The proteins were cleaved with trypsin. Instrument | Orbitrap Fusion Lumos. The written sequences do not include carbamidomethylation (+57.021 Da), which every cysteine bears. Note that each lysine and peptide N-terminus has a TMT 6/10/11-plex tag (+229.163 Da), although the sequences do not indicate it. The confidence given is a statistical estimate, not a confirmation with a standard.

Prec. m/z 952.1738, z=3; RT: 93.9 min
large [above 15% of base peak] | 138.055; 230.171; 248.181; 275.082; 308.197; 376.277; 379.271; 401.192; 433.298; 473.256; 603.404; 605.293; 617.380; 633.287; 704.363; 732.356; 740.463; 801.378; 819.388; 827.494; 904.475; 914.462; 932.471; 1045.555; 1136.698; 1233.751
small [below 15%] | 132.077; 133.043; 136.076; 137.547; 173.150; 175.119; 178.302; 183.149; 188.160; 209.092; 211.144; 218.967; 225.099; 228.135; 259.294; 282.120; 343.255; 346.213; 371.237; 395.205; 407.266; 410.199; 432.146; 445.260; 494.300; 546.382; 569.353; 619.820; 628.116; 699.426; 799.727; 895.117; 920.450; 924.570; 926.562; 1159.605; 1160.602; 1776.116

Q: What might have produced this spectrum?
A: NECVSLINCSSQPPLVSHGIGK
Match probability: 99%

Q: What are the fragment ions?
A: 230.171: cleaved tag, 819.388: b5, 932.471: b6, 603.404: y4, 633.287: b3, 433.298: y2, 801.378: b5-H2O, 827.494: y6, 732.356: b4, 473.256: b2, 740.463: y5, 1045.555: b7, 914.462: b6-H2O, 376.277: y1, 904.475: a6, 308.197: int(PPL), 617.380: y10++, 1136.698: y9, 1233.751: y10, 605.293: a3, 704.363: a4, 275.082: int(NC), 445.260: a2, 211.144: int(PL), 546.382: y3, 407.266: int(PPLV), 133.043: immonium C(cam), 225.099: int(SH), 926.562: y7, 1160.602: b8 M+1, 228.135: int(IN), 1159.605: b8, 183.149: int(PL-CO), 494.300: int(PPLVS), 282.120: int(SHG), 395.205: int(SHGI)

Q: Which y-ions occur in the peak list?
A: y1, y2, y3, y4, y5, y6, y7, y9 and y10.

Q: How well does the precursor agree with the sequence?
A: From the calculated m/z, 952.1700, an error of +4.0 ppm follows.